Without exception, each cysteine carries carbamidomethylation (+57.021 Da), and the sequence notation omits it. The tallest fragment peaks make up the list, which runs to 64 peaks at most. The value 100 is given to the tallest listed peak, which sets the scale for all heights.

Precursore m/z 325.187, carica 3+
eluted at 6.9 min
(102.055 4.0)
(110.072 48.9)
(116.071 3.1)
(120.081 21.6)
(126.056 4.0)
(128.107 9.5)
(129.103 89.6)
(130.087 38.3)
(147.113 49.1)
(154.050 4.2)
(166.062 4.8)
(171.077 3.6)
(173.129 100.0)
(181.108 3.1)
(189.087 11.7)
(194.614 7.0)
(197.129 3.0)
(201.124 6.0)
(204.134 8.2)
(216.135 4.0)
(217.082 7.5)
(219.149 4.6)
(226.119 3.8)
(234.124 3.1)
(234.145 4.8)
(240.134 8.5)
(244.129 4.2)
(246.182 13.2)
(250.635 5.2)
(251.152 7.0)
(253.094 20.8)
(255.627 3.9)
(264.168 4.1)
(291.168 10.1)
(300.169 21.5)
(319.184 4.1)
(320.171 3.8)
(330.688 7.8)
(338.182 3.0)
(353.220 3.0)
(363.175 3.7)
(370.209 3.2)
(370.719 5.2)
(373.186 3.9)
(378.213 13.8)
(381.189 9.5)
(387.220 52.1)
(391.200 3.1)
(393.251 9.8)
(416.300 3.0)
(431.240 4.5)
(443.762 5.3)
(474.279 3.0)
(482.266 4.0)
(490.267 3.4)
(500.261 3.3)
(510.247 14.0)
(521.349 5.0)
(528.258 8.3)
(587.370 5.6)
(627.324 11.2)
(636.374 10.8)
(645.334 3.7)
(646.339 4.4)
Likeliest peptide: SIHDKFVK, probability 0.99
Modifications: none | Theoretical neutral mass: 972.5393 Da | Matched intensity: 71% | Protein: Osmiophilic body protein G377 (PF3D7_1250100, Q8I4T3) | Position in protein: 2014-2021 | Taxon: Plasmodium falciparum | Neutral mass: 972.539 Da
Matched peaks:
147.113 → y1
246.182 → y2
393.251 → y3
197.129 → y3(2+)
521.349 → y4
636.374 → y5
387.220 → y6(2+)
443.762 → y7(2+)
201.124 → b2
338.182 → b3
129.103 → y1-H2O
130.087 → y1-NH3
378.213 → y6-H2O(2+)
320.171 → b3-H2O
173.129 → a2
319.184 → precursor-H2O(3+)
216.135 → int DK-CO
244.129 → int DK
251.152 → int IH
253.094 → int HD
381.189 → int HDK
391.200 → int DKF
490.267 → int DKFV
528.258 → int HDKF
110.072 → H immonium
120.081 → F immonium

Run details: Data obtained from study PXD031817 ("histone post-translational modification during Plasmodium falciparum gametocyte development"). The biological material was derived from Plasmodium falciparum 3D7. The study characterizes histone post-translational modifications in Plasmodium falciparum gametocytes across development. Histones were extracted from early (day 4, stage II), middle (day 8, stage III-IV) and late (day 12, stage V) gametocytes and analysed by mass spectrometry. Saponin-released gametocytes lysed in Triton buffer; histones acid-extracted (0.25 M HCl), TCA-precipitated, separated by SDS-PAGE, three gel slices digested with trypsin, chymotrypsin or elastase; NanoAcquity nanoLC coupled to Q Exactive Plus Orbitrap MS/MS. Experimental condition: strain: 3D7; material: gametocytes; extract: acid-extracted histones, in-gel digest. Proteins were subjected to digestion with trypsin. These spectra were measured on Q Exactive Plus.